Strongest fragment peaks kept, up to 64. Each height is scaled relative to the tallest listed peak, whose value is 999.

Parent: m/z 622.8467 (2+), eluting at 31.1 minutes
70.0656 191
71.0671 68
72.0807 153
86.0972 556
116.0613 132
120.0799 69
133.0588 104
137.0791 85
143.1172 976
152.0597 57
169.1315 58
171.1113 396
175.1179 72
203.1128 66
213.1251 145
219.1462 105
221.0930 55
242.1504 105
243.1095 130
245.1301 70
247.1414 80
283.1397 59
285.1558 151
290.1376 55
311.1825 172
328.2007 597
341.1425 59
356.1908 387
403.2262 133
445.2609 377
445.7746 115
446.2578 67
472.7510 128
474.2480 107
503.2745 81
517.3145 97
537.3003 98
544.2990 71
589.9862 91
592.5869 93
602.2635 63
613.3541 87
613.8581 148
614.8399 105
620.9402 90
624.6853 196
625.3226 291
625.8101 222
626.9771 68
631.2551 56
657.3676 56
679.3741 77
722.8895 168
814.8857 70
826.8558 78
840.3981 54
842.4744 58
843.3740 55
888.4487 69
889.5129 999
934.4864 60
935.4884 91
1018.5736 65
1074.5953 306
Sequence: GIGGAPLYLIDR
Match confidence: 0.98
Lower-ranked matches: nothing close
Modifications: none; Precursor error: -10.9 ppm; Matched intensity: 48%; Source protein: 4-hydroxyphenylpyruvate dioxygenase (hpd, Q88HC7); Residues: 119-130; Protein's organism: Pseudomonas putida; Order not fixed by the main ion series: G1-I2, P6-L7, Y8-L9, I10-D11
Fragment assignments: [(70.0656, "immonium P"), (86.0972, "immonium L/I"), (143.1172, "a2"), (171.1113, "b2"), (175.1179, "y1"), (283.1397, "int GGAP"), (285.1558, "b4"), (356.1908, "b5"), (403.2262, "y3"), (445.2609, "y7++"), (613.8581, "p-H2O++"), (679.3741, "y5"), (842.4744, "b9"), (889.5129, "y7"), (1074.5953, "y10")]

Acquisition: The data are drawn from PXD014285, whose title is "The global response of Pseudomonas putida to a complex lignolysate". The biological material was derived from Pseudomonas putida KT2440. Conditions of this sample: strain: KT2440; material: cell pellet; time: 10 hours. Proteolytic enzyme: trypsin. Data acquired on 6550 iFunnel Q-TOF LC/MS.